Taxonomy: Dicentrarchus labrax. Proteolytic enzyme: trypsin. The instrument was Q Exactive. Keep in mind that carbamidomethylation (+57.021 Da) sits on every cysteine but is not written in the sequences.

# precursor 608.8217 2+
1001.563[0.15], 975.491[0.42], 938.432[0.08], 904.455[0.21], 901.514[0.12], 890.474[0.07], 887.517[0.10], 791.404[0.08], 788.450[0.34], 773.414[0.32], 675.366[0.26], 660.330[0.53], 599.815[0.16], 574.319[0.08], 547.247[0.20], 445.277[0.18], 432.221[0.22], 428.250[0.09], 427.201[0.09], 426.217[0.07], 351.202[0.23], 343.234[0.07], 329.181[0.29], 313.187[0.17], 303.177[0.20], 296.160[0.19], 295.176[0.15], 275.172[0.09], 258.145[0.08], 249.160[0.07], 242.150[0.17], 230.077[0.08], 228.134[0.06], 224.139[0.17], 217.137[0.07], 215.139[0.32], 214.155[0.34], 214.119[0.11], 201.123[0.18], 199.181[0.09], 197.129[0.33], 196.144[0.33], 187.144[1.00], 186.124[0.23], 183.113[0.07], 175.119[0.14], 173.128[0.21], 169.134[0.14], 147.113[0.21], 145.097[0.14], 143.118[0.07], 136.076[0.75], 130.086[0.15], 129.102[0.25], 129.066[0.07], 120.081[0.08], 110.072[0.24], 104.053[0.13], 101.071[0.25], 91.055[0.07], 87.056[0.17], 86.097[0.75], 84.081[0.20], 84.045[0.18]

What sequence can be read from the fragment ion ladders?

At charge 2+, a precursor m/z of 608.8217 gives a neutral mass of 1215.629 Da.

y ions, from the C-terminus, starting at water plus a proton (19.018):
y1 175.119: +156.101 = R
y2 303.177: +128.058 = Q
y3 432.221: +129.044 = E
y4 547.247: +115.026 = D
y5 660.330: +113.083 = L/I
y6 773.414: +113.084 = L/I
y7 904.455: +131.041 = M
y8 975.491: +71.036 = A
The gap from the last y ion to the whole peptide (MH+) is 241.15, which corresponds to a gap that may be L/I + Q (this step gives no order)

The b series is read from the N-terminus and starts from a proton (1.007):
b2 242.150: +241.143 = a gap that may be L/I + Q (this step gives no order)
b3 313.187: +71.037 = A

These singly charged ions give only part of the sequence: <gap 241.143>AMLLDEQR. Any L could be I.

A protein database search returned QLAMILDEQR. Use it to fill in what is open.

QL weighs 241.143, for the gap of 241.143.
Total: 1215.628 Da calculated, 1215.629 Da from the precursor.

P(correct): 99%
Assignments:
84.045 → E-H2O immonium
86.097 → L/I immonium
101.071 → a1
104.053 → M immonium
175.119 → y1
214.155 → a2
224.139 → b2-H2O
242.150 → b2
295.176 → b3-H2O
296.160 → b3-NH3
303.177 → y2
313.187 → b3
426.217 → b4-H2O
427.201 → b4-NH3
432.221 → y3
547.247 → y4
599.815 → precursor-H2O^2
660.330 → y5
773.414 → y6
904.455 → y7
975.491 → y8
Probably mixed in: TLNVLTEGLQK (2+), giving y1 147.113, b2 215.139, y2 275.172, b3 329.181, b4 428.250, y4 445.277, y5 574.319, y6 675.366, y7 788.450, y8 887.517, y9 1001.563